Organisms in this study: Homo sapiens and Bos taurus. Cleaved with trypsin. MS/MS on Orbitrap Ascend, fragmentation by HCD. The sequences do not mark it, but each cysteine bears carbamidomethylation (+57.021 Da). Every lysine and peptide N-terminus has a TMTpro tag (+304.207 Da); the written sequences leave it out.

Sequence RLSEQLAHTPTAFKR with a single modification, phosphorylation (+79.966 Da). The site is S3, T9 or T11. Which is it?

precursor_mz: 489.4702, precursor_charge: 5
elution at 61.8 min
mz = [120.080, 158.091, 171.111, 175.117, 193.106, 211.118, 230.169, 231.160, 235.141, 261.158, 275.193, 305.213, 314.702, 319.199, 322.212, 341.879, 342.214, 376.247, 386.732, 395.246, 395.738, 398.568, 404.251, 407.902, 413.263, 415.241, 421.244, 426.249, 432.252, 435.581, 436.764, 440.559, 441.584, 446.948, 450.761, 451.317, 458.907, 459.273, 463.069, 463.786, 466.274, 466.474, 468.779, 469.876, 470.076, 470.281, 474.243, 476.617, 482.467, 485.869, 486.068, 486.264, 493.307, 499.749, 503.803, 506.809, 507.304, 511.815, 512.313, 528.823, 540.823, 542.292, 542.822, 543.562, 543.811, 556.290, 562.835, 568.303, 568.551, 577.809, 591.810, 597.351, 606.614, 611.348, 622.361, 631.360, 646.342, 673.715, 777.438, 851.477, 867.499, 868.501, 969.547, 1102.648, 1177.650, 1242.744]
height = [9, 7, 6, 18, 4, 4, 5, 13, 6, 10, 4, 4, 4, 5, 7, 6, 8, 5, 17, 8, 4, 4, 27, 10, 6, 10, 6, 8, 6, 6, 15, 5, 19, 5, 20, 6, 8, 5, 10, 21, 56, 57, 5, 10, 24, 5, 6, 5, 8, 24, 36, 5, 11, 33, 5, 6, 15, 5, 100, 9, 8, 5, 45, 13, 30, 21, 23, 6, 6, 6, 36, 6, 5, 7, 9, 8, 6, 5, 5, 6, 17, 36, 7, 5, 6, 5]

With the modification on S3 there is a fit to b5++ at 499.749, y7++ at 562.835 and b7++ at 591.810; with it on T9 there is not. The evidence from b5++ at 499.749, y6++ at 512.313 and b7++ at 591.810 fits S3 and not T11. The modification is assigned to S3: RLS(ph)EQLAHTPTAFKR.

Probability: 0.99
Assigned peaks: 512.313 y6++, 542.822 b7-H3PO4++, 486.068 p-NH3^5, 591.810 b7++, 499.749 b5++, 470.076 p-H3PO4^5 isotope, 485.869 p-H2O^5, 562.835 y7++, 463.786 y5++, 556.290 b6++, 450.761 b5-H3PO4++, 175.117 y1, 386.732 b4-H3PO4++, 507.304 b6-H3PO4++, 231.160 b1++, 469.876 p-H3PO4^5, 622.361 y8-H2O++, 120.080 Imm-F, 631.360 y8++, 342.214 y6+++ isotope, 611.348 b8-H3PO4++, 158.091 y1-NH3, 322.212 b3-H3PO4++, 341.879 y6+++, 413.263 y4++, 421.244 y8+++, 474.243 b9+++, 503.803 y6-NH3++, 486.264 p-NH3^5 isotope, 440.559 b8+++, 470.281 p-H3PO4^5 2nd isotope, 305.213 tag ion